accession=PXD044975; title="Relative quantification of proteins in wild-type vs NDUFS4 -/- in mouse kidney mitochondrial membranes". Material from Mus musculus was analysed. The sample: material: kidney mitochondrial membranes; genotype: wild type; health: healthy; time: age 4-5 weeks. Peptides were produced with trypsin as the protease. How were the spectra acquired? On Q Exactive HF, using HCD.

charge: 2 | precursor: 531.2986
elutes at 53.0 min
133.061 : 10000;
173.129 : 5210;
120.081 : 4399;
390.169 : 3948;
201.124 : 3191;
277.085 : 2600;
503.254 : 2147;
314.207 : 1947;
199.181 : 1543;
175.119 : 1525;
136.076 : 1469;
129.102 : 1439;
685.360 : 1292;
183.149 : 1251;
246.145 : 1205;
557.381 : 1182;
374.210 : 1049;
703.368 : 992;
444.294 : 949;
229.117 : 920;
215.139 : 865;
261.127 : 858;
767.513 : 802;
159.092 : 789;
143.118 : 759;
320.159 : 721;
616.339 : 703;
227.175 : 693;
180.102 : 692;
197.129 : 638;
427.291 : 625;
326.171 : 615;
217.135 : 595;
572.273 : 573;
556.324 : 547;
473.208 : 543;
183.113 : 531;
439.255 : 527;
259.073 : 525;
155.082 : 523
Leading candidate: TVLIM(ox)ELIN
Confidence in the match: 0.99
Modifications: oxidation on M5
Calculated mass: 1060.5838 Da
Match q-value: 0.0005
Organism: Mus musculus
Specificity: one end was not made by the enzyme
Stretches of unproven order: T1-V2, M5-E6
Assigned peaks: 133.061: y1; 173.129: a2; 390.169: IM(ox)E internal; 201.124: b2; 277.085: M(ox)E internal; 503.254: LIM(ox)E internal; 314.207: b3; 199.181: LI-28 internal; 685.360: b6-18; 246.145: y2; 374.210: LIM(ox) internal; 703.368: b6; 229.117: y2-17; 261.127: IM(ox) internal; 227.175: LI internal; 427.291: b4; 183.113: b2-18; 259.073: M(ox)E-18 internal